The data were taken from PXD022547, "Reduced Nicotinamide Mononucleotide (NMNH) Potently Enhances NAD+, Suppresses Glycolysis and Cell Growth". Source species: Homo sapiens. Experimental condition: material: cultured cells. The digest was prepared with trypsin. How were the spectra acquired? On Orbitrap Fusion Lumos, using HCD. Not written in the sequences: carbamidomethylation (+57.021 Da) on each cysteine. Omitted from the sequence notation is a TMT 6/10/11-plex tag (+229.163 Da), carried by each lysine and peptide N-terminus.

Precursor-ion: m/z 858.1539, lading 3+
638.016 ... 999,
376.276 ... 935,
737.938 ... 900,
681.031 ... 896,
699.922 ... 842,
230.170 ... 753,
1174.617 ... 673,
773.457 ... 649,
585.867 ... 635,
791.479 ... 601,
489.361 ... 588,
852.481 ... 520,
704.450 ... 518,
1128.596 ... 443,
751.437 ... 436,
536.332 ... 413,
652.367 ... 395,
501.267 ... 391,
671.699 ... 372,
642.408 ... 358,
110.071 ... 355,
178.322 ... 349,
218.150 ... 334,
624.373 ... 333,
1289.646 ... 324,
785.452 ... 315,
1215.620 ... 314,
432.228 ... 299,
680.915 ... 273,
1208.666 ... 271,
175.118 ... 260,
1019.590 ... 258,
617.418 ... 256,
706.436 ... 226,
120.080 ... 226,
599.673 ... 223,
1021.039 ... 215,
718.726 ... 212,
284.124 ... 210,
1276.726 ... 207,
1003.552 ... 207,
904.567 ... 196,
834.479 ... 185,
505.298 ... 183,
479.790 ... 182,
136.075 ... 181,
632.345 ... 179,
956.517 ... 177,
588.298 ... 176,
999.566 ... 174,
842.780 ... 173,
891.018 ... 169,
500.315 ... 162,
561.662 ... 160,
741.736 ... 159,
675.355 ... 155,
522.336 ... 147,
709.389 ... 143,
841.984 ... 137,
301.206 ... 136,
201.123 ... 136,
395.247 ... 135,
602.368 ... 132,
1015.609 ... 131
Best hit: AENGKLVIN[Deamidated]GNPITIFQER - firm, 99%
Elemental formula: C109[13C]8H192N28[15N]2O34; Theoretical neutral mass: 2571.4426 Da; Bond coverage: 8 of 18; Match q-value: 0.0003; From protein: Glyceraldehyde-3-phosphate dehydrogenase (GAPDH, P04406); Species: Homo sapiens; Precursor neutral mass: 2571.440 Da; Residues the ladder does not order: E2-K5, G10-N11, P12-E18
Peak identities: 120.080 [immonium F] | 175.118 [y1] | 230.170 [tag ion] | 301.206 [b1] | 479.790 [b5++] | 536.332 [b6++] | 585.867 [b7++] | 642.408 [b8++] | 699.922 [b9++] | 785.452 [b11++] | 852.481 [parent-NH3+++] | 1003.552 [y8] | 1174.617 [y10] | 1289.646 [y11]